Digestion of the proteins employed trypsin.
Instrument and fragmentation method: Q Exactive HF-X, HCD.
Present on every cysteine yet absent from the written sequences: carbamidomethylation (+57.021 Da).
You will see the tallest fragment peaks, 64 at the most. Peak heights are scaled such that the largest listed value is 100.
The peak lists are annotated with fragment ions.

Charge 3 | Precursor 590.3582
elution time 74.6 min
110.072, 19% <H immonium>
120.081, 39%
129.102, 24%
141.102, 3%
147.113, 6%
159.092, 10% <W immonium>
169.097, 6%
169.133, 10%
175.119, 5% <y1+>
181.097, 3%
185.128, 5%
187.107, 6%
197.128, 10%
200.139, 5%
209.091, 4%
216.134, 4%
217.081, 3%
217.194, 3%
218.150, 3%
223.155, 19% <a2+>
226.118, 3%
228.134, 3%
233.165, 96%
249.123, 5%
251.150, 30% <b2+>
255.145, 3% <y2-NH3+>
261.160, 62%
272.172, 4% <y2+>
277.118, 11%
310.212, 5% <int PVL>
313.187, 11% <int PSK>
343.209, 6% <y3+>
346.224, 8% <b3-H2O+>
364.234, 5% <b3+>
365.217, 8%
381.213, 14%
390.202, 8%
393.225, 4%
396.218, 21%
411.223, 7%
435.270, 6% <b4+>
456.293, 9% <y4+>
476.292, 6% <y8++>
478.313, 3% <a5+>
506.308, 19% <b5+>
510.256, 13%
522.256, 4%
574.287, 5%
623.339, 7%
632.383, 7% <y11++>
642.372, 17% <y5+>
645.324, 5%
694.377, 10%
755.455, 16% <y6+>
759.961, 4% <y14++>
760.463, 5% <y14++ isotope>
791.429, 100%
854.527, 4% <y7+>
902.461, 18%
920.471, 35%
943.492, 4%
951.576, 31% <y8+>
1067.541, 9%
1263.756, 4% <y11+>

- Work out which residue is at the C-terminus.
  It is arginine (R).

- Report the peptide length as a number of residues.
  It contains 16 residues.

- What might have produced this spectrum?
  {"HLIAAPSKPVLWIAPR": "confident, 99%"}
Probable second peptide in the scan: LFEPALEYAK, charge 2, m/z 590.82; its peaks: 147.113 y1+, 218.150 y2+, 261.160 b2+, 381.213 y3+, 390.202 b3+, 510.256 y4+, 623.339 y5+, 694.377 y6+, 791.429 y7+, 920.471 y8+, 1067.541 y9+